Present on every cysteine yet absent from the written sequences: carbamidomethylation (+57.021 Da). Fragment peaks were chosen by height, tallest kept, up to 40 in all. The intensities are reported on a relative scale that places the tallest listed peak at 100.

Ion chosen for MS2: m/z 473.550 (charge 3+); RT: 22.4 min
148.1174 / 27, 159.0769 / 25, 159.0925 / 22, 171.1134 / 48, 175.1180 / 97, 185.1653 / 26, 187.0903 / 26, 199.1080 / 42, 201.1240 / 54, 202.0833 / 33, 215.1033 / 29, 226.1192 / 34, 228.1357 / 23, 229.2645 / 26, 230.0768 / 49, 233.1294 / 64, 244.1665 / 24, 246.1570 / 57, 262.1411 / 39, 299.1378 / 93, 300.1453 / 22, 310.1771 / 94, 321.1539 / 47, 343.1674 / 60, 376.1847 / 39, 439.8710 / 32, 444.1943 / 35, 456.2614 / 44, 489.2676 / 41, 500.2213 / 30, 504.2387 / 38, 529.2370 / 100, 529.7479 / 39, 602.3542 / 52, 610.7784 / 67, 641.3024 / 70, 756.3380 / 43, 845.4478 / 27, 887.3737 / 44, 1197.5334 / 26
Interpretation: TPYGIMDHEEAR
Match confidence: confident
Monoisotopic mass: 1417.6296 Da
Bond coverage: 9 of 11
Specificity: one end was not made by the enzyme
Ion assignments:
148.1174 / 27 <none>, 159.0769 / 25 <none>, 159.0925 / 22 <none>, 171.1134 / 48 <a(2)>, 175.1180 / 97 <y(1)>, 185.1653 / 26 <none>, 187.0903 / 26 <none>, 199.1080 / 42 <b(2)>, 201.1240 / 54 <none>, 202.0833 / 33 <none>, 215.1033 / 29 <none>, 226.1192 / 34 <none>, 228.1357 / 23 <none>, 229.2645 / 26 <none>, 230.0768 / 49 <none>, 233.1294 / 64 <none>, 244.1665 / 24 <none>, 246.1570 / 57 <y(2)>, 262.1411 / 39 <none>, 299.1378 / 93 <none>, 300.1453 / 22 <none>, 310.1771 / 94 <none>, 321.1539 / 47 <y(5)^2>, 343.1674 / 60 <none>, 376.1847 / 39 <none>, 439.8710 / 32 <y(11)^3>, 444.1943 / 35 <y(7)^2>, 456.2614 / 44 <none>, 489.2676 / 41 <none>, 500.2213 / 30 <none>, 504.2387 / 38 <y(4)>, 529.2370 / 100 <y(9)^2>, 529.7479 / 39 <none>, 602.3542 / 52 <none>, 610.7784 / 67 <y(10)^2>, 641.3024 / 70 <y(5)>, 756.3380 / 43 <y(6)>, 845.4478 / 27 <none>, 887.3737 / 44 <y(7)>, 1197.5334 / 26 <none>

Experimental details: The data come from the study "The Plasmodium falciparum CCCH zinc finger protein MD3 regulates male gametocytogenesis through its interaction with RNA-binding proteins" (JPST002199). Protein cleavage by trypsin. MS2 fragmentation method: HCD.